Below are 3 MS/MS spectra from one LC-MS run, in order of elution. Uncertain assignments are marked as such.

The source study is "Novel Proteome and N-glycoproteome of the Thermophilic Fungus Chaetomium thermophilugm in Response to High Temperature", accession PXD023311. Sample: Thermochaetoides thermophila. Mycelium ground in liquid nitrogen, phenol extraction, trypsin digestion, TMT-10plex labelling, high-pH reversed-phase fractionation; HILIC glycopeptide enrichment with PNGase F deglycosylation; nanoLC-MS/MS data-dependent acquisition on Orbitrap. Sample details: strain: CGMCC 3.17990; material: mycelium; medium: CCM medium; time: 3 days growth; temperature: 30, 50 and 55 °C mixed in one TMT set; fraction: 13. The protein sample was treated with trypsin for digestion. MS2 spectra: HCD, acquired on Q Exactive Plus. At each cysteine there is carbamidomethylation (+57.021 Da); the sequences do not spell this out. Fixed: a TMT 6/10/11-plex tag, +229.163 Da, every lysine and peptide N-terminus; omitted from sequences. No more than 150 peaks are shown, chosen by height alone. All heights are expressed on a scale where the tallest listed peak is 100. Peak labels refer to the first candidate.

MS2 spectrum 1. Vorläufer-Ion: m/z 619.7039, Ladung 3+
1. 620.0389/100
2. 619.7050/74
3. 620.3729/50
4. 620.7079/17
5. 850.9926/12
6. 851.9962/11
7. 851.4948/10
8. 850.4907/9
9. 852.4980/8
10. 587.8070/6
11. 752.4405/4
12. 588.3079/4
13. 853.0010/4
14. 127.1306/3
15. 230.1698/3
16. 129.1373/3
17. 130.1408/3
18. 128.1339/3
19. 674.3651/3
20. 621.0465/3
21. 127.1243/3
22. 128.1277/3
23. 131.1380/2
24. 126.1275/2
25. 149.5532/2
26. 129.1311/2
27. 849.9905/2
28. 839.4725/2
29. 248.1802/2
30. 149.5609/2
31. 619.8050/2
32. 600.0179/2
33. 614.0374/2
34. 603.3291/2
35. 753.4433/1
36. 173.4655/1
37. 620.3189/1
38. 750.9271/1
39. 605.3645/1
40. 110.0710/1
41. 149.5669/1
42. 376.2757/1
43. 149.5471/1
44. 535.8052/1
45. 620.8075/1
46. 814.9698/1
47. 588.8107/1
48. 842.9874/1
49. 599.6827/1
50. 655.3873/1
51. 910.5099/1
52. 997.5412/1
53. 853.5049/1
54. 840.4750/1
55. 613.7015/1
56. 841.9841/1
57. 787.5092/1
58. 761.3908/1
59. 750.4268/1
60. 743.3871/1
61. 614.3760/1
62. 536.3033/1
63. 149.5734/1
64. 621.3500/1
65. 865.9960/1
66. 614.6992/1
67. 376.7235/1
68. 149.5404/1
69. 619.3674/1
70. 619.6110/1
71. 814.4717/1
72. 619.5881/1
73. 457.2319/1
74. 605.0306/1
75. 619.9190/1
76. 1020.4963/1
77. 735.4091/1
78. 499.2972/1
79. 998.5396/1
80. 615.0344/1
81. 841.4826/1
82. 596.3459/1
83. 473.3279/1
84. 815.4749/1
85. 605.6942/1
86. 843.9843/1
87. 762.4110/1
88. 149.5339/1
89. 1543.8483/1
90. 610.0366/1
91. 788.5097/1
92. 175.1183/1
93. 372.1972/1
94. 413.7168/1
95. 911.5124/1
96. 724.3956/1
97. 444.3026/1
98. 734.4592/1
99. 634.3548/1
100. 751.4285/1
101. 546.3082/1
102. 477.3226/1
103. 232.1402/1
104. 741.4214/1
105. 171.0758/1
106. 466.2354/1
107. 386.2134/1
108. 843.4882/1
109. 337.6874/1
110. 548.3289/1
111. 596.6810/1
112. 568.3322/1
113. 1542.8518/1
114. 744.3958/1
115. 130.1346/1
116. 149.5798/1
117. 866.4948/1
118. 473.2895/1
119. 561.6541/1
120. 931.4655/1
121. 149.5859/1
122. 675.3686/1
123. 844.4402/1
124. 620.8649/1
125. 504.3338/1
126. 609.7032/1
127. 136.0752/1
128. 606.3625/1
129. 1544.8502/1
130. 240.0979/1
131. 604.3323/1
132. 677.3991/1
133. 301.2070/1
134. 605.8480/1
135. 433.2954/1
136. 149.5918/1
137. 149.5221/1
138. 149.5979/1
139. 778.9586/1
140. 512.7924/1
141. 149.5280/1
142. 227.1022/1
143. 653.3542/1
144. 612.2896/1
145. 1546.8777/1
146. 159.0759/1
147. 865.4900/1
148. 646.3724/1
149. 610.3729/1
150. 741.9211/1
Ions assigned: nothing assigned
Best candidate: not identified

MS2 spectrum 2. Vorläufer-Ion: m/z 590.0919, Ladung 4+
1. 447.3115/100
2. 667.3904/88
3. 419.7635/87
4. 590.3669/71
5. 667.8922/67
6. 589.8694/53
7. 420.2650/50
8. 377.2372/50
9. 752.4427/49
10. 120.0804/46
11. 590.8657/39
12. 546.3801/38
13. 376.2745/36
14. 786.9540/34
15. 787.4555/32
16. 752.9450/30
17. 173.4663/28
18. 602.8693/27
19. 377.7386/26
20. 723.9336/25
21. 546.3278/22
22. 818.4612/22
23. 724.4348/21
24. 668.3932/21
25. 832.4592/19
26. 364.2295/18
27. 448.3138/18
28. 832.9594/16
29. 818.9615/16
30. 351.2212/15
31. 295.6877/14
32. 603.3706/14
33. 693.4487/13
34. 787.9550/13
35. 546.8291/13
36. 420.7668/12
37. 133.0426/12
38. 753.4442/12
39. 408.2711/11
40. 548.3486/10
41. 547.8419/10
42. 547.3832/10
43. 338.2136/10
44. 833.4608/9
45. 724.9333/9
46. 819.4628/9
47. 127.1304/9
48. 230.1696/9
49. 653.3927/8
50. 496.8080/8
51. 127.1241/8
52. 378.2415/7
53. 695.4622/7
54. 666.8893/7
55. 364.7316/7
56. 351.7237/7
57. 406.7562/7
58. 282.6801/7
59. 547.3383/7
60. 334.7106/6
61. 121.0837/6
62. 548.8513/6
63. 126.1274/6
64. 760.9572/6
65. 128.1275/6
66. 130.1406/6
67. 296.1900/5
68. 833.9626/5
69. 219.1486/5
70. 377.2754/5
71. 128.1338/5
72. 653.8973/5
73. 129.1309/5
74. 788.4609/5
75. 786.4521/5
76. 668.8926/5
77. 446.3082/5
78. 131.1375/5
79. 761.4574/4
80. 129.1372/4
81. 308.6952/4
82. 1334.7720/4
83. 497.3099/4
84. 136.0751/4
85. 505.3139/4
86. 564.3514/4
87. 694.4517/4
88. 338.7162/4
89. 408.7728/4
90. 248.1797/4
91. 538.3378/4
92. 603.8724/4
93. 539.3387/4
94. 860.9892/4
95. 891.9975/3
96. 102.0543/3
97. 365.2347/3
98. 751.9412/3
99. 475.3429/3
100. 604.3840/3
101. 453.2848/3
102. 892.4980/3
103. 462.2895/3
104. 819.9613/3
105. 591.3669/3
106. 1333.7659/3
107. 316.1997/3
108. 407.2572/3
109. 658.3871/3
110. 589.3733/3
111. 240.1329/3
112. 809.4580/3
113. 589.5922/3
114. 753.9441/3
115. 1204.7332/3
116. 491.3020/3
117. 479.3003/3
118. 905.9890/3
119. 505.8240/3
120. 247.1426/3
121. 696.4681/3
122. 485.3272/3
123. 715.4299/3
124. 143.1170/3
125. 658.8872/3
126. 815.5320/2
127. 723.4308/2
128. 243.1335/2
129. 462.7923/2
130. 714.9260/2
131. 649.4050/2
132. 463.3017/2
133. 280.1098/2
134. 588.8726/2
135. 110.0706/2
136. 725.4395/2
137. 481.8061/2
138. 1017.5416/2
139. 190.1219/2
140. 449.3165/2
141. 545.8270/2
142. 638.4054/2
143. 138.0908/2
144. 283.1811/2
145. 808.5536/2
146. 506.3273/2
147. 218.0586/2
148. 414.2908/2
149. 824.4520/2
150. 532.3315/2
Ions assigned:
376.2745 y1
447.3115 y2
546.3801 y3
693.4487 y4
815.5320 b3
408.2711 b3²⁺
481.8061 b4²⁺
546.3278 b5²⁺
1204.7332 b6
602.8693 b6²⁺
1333.7659 b7
667.3904 b7²⁺
723.9336 b8²⁺
752.4427 b9²⁺
832.4592 b10²⁺
905.9890 b11²⁺
658.3871 b7-H2O²⁺
714.9260 b8-H2O²⁺
218.0586 int GC
219.1486 int FV-CO
243.1335 int EL
247.1426 int FV
102.0543 imm. E
120.0804 imm. F
133.0426 imm. C(cam)
230.1696 whole tag
126.1274 reporter ion
127.1241 reporter ion
127.1304 reporter ion
128.1275 reporter ion
128.1338 reporter ion
129.1309 reporter ion
129.1372 reporter ion
130.1406 reporter ion
131.1375 reporter ion
121.0837 imm. F M+1
377.2754 y1 M+1
408.7728 b3²⁺ M+1
448.3138 y2 M+1
449.3165 y2 M+2
546.8291 b5²⁺ M+1
547.3832 y3 M+1
603.3706 b6²⁺ M+1
603.8724 b6²⁺ M+2
658.8872 b7-H2O²⁺ M+1
667.8922 b7²⁺ M+1
668.3932 b7²⁺ M+2
668.8926 b7²⁺ M+3
694.4517 y4 M+1
715.4299 b8-H2O²⁺ M+1
724.4348 b8²⁺ M+1
724.9333 b8²⁺ M+2
725.4395 b8²⁺ M+3
752.9450 b9²⁺ M+1
753.4442 b9²⁺ M+2
753.9441 b9²⁺ M+3
832.9594 b10²⁺ M+1
833.4608 b10²⁺ M+2
833.9626 b10²⁺ M+3
1334.7720 b7 M+1
Best candidate: KLDFELELGCFVAK via the M+1 peak - 0.99
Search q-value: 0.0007; Protein match: Fumarylacetoacetase (CTHT_0044780, G0S971)

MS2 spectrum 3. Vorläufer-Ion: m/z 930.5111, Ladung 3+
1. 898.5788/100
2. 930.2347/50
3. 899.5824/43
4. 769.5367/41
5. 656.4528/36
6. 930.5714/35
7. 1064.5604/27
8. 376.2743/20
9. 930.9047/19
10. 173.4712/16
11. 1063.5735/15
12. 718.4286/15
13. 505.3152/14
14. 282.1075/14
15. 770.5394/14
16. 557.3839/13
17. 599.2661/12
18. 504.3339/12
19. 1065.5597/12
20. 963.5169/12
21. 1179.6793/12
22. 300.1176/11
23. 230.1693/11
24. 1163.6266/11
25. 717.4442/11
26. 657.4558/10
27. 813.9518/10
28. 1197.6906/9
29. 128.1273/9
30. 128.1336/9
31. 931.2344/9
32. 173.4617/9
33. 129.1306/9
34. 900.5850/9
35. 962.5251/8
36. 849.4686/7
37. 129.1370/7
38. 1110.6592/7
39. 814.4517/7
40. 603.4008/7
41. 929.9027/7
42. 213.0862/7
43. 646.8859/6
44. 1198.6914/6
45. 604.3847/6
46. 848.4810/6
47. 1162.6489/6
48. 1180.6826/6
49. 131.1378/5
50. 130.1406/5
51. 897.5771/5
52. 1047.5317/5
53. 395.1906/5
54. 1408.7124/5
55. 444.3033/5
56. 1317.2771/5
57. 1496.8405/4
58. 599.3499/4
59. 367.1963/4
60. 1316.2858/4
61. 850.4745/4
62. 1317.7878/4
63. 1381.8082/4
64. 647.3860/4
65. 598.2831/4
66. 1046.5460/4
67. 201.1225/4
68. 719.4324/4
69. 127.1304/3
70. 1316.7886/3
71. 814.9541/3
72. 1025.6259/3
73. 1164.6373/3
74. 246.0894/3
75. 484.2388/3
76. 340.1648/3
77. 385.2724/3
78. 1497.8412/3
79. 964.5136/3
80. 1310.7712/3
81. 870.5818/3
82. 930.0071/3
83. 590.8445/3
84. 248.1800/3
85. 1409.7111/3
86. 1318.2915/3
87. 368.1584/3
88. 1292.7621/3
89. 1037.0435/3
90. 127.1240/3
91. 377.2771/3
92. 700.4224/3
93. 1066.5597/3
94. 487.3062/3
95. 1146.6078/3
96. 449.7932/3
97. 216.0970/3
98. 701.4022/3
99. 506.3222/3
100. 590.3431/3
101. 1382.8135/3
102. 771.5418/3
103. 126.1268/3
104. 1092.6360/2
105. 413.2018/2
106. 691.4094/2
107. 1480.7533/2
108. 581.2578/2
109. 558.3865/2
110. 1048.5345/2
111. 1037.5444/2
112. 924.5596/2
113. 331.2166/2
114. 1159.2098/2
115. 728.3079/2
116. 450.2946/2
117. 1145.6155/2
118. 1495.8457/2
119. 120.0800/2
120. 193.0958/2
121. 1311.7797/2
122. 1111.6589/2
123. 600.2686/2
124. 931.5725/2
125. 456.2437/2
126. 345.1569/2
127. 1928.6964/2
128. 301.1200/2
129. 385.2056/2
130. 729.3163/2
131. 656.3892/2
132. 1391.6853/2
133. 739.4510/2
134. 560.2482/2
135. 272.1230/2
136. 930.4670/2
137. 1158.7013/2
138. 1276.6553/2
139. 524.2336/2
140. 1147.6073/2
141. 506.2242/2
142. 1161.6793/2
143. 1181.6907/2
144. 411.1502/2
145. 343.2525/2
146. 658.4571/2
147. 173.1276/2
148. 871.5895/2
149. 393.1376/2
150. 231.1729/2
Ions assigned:
376.2743 y1
504.3339 y2
603.4008 y3
718.4286 y4
849.4686 y5
963.5169 y6
1064.5604 y7
1163.6266 y8
1408.7124 y10
331.2166 b1
444.3033 b2
557.3839 b3
656.4528 b4
769.5367 b5
898.5788 b6
1110.6592 b8
1197.6906 b9
1310.7712 b10
1381.8082 b11
1495.8457 b12
487.3062 y2-NH3
700.4224 y4-H2O
701.4022 y4-NH3
1046.5460 y7-H2O
1047.5317 y7-NH3
1145.6155 y8-H2O
1146.6078 y8-NH3
1276.6553 y9-H2O
1391.6853 y10-NH3
1092.6360 b8-H2O
1179.6793 b9-H2O
1292.7621 b10-H2O
870.5818 a6
173.1276 int SL-CO
201.1225 int SL
213.0862 int PD
216.0970 int TN
246.0894 int NM
282.1075 int PDS-H2O
300.1176 int PDS
345.1569 int NMV
413.2018 int PDSL
484.2388 int PDSLA
598.2831 int PDSLAN
230.1693 whole tag
126.1268 reporter ion
127.1240 reporter ion
127.1304 reporter ion
128.1273 reporter ion
128.1336 reporter ion
129.1306 reporter ion
129.1370 reporter ion
130.1406 reporter ion
131.1378 reporter ion
231.1729 whole tag M+1
301.1200 int PDS M+1
377.2771 y1 M+1
558.3865 b3 M+1
657.4558 b4 M+1
658.4571 b4 M+2
719.4324 y4 M+1
770.5394 b5 M+1
771.5418 b5 M+2
850.4745 y5 M+1
871.5895 a6 M+1
899.5824 b6 M+1
900.5850 b6 M+2
964.5136 y6 M+1
1048.5345 y7-NH3 M+1
1065.5597 y7 M+1
1066.5597 y7 M+2
1111.6589 b8 M+1
1147.6073 y8-NH3 M+1
1164.6373 y8 M+1
1180.6826 b9-H2O M+1
1181.6907 b9-H2O M+2
1198.6914 b9 M+1
1311.7797 b10 M+1
1382.8135 b11 M+1
1409.7111 y10 M+1
Best candidate: TILVIEPDSLANMVTNMN[+0.9840]VQK - 0.50; else TILVIEPDSLANMVTNMNVQ[+0.9840]K - 0.35; else TILVIEPDSLANMVTN[+0.9840]MNVQK - 0.10
Protein match: Glucanase (CTHT_0050750, G0SD43)